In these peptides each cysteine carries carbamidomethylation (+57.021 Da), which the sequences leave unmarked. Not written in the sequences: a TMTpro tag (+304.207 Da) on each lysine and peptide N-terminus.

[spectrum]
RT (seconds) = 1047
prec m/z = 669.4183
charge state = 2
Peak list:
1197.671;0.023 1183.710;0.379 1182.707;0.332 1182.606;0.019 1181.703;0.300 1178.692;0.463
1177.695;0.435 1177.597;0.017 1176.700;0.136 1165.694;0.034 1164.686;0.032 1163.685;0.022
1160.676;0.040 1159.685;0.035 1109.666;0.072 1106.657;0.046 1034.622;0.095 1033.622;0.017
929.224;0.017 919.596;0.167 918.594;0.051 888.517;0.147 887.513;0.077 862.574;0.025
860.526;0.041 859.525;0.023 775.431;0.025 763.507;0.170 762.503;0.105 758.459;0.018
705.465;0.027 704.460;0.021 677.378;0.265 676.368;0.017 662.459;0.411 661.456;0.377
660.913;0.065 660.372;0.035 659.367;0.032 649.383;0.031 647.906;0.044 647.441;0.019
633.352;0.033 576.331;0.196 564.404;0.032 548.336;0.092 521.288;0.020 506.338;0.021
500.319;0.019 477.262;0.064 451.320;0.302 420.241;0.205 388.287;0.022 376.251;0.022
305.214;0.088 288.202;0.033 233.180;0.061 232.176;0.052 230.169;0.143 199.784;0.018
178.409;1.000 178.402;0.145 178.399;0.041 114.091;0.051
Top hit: DGVTPIK (confidence 99%)
Mods: only the fixed ones
Formula: C48[13C]14H106N10[15N]4O17
Monoisotopic mass: 1336.8211 Da
Precursor mass error: +0.7 ppm
Explained intensity: 26%
Precursor neutral mass: 1336.822 Da
Order taken from the database: none
Identified fragments: 305.214 is cleaved tag | 420.241 is b1+ | 451.320 is y1+ | 477.262 is b2+ | 548.336 is a3+ | 564.404 is y2+ | 576.331 is b3+ | 649.383 is a4+ | 659.367 is b4-H2O+ | 661.456 is y3+ | 677.378 is b4+ | 762.503 is y4+ | 859.525 is a6+ | 887.513 is b6+ | 918.594 is y6+

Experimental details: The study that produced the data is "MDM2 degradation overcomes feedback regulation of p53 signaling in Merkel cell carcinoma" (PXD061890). Organism(s): Homo sapiens. Protease: trypsin. Setup: Orbitrap Fusion Lumos, HCD.